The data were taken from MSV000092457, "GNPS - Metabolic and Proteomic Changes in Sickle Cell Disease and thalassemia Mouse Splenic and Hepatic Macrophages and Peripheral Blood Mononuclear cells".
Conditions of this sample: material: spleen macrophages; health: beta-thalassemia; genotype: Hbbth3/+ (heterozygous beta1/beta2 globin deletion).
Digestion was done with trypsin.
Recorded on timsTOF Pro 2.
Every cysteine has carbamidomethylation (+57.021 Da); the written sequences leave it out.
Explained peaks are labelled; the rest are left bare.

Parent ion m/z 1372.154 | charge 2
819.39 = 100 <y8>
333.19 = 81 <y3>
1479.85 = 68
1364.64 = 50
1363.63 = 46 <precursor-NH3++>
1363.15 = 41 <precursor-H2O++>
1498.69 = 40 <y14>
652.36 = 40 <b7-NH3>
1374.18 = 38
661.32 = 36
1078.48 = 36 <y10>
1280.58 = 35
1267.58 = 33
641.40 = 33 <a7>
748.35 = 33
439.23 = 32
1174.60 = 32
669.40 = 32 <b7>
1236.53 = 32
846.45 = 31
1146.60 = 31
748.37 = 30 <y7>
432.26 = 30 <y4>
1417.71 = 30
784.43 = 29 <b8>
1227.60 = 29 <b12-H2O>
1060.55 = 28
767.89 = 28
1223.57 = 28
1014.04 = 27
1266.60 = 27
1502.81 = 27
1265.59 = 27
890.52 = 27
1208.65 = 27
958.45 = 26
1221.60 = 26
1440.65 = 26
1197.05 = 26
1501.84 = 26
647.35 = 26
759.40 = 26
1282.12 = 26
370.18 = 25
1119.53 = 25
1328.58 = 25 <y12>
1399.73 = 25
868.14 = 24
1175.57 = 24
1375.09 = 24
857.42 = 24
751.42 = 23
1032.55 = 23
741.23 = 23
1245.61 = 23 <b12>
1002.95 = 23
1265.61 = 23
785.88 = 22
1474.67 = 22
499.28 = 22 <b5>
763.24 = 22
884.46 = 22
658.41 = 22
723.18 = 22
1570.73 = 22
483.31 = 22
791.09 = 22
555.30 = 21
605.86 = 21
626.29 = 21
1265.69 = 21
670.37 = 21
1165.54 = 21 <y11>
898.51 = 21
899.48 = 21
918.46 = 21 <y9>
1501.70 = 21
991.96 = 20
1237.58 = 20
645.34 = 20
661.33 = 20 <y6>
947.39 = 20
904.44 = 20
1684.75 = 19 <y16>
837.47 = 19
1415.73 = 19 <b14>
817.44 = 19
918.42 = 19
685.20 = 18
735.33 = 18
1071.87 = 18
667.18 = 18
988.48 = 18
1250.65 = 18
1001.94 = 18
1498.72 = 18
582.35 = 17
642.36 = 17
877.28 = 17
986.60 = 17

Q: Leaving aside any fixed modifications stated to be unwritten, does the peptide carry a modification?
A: No, none to report.

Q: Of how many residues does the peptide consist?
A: The peptide is 26 residues long.

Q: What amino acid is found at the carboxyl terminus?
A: Arginine (R).

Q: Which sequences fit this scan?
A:
#1 ALSLNAVDFQDAGIYSCVASNDVGTR [99%]

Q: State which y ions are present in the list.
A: y3, y4, y6, y7, y8, y9, y10, y11, y12, y14 and y16.

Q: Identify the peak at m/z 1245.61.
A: It is b12 at m/z 1245.61: the first 12 residues (ALSLNAVDFQDA), charge 1+.